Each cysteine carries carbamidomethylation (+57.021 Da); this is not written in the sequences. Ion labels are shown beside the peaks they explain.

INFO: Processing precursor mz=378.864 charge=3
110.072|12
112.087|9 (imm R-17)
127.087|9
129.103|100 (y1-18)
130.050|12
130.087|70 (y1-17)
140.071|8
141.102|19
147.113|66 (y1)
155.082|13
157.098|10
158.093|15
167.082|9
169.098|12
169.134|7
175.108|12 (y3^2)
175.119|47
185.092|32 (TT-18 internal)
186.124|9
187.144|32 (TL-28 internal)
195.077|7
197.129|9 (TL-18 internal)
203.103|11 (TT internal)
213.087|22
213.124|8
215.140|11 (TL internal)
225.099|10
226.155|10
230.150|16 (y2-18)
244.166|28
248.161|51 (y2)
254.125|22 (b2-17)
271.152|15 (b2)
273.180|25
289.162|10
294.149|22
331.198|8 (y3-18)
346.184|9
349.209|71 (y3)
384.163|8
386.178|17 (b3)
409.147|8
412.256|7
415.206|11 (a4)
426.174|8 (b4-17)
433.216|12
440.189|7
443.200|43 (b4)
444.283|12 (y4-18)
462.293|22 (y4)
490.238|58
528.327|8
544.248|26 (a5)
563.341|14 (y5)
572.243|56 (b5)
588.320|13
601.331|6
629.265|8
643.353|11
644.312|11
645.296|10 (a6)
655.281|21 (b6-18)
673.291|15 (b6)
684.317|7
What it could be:
1) NRDGETLTTK (0.99)
Chemical formula: C45H79N15O19 | Monoisotopic mass: 1133.5677 Da | Intensity explained: 62% | Protein: Adrenodoxin, mitochondrial (Fdx1, P46656) | Protein positions: 77-86 | Stretches of unproven order: N1-R2

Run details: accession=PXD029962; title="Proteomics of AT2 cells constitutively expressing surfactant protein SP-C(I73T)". The sample is from Mus musculus. Sample details: strain: C57BL/6J; material: isolated lung alveolar type 2 cells; genotype: wild type (WT/CreERT). Cleavage enzyme: trypsin. Fragment spectra were generated by HCD and measured on Q Exactive HF.